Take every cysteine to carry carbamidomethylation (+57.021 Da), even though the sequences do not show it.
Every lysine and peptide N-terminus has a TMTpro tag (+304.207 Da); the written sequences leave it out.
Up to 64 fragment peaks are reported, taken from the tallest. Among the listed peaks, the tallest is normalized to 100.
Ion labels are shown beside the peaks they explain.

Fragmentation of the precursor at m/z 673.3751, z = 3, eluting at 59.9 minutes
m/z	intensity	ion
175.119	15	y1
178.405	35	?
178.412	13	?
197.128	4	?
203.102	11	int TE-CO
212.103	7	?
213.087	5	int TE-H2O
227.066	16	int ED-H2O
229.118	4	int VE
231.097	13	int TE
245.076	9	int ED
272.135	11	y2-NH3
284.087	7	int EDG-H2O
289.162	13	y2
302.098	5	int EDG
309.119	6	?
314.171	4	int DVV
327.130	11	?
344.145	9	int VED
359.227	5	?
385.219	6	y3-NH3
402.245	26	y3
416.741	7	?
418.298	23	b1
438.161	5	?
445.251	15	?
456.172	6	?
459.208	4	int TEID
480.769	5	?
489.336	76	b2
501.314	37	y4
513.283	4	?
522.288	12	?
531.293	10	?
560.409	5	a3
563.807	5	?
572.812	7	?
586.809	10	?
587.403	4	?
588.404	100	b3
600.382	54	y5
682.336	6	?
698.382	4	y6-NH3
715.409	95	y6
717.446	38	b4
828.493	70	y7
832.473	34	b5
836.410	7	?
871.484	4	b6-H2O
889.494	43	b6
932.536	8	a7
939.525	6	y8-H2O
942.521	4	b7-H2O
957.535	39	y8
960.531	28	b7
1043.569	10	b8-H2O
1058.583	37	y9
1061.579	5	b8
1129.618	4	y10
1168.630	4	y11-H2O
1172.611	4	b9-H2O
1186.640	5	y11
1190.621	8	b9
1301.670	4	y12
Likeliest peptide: LAVEDGATEIDVVINR
Probability: 0.99
Mass error: +0.9 ppm; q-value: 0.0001; Protein match: Deoxyribose-phosphate aldolase (DERA, Q9Y315); Protein's organism: Homo sapiens; Residues the ladder does not order: none

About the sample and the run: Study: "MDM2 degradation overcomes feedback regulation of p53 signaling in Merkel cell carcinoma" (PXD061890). The sample was obtained from Homo sapiens. Peptides were generated by digestion with trypsin. Which instrument and fragmentation? Orbitrap Fusion Lumos and HCD.